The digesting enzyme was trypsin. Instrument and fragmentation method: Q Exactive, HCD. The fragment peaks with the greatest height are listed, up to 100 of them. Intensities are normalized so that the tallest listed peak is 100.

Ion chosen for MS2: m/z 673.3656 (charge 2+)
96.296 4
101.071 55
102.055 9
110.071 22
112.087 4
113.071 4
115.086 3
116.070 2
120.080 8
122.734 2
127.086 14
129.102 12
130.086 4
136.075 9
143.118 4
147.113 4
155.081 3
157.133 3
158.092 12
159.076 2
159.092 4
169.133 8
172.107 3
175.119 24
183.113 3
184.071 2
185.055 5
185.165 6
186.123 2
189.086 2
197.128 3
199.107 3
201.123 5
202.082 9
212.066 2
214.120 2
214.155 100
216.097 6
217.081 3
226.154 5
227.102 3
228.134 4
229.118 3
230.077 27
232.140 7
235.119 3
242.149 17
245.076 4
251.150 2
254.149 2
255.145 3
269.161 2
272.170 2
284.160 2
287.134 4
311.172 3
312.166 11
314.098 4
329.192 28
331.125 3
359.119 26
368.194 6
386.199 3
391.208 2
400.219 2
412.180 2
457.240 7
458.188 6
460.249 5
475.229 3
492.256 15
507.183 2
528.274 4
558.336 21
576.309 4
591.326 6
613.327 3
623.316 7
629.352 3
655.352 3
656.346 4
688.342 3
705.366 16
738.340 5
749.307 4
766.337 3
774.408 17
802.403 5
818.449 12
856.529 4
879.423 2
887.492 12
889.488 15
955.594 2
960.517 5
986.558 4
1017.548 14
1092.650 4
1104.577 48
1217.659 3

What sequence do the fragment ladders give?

The precursor at m/z 673.3656, charge 2+, has a neutral mass of 1344.717 Da.

From a start of water plus a proton (19.018), the y ions read from the C-terminal end:
y1 175.119: +156.101 = R
y2 232.140: +57.021 = G
y3 329.192: +97.052 = P
y4 492.256: +163.064 = Y
y5 591.326: +99.070 = V
y6 705.366: +114.040 = N
y7 818.449: +113.083 = L/I
y8 889.488: +71.039 = A
y9 960.517: +71.029 = A
y11 1104.577: +144.060 = a gap that may be G + S (this step gives no order)
y12 1217.659: +113.082 = L/I
How far from the last y ion to MH+? 128.06 = A with the terminal +57.02

b series | from N-terminus | start H+ (1.007):
b2 242.149: +241.142 = a gap that may be L/I + Q (this step gives no order)
b4 386.199: +144.050 = a gap that may be G + S (this step gives no order)
b5 457.240: +71.041 = A
b6 528.274: +71.034 = A

Sequence with mass gaps: [Carbamidomethyl]-AL[144.050]AALNVYPGR. Each L may be isoleucine.

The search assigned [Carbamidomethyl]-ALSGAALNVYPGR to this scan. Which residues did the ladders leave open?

144.050 Da is SG, whose residues add up to 144.053.
Whole peptide: calculated 1344.715 Da, measured 1344.717.

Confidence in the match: 0.85
Peak identities:
  101.071 a1
  112.087 immonium R-NH3
  127.086 int. PG-CO
  136.075 immonium Y
  155.081 int. PG
  158.092 y1-NH3
  175.119 y1
  183.113 int. LS-H2O
  186.123 int. NV-CO
  201.123 int. LS
  214.120 int. NV
  214.155 a2
  216.097 int. SGA
  228.134 int. LN
  232.140 y2
  242.149 b2
  287.134 int. SGAA
  311.172 b3-H2O
  312.166 y3-NH3
  329.192 y3
  368.194 b4-H2O
  386.199 b4
  457.240 b5
  475.229 y4-NH3
  492.256 y4
  528.274 b6
  591.326 y5
  688.342 y6-NH3
  705.366 y6
  818.449 y7
  889.488 y8
  960.517 y9
  1104.577 y11
  1217.659 y12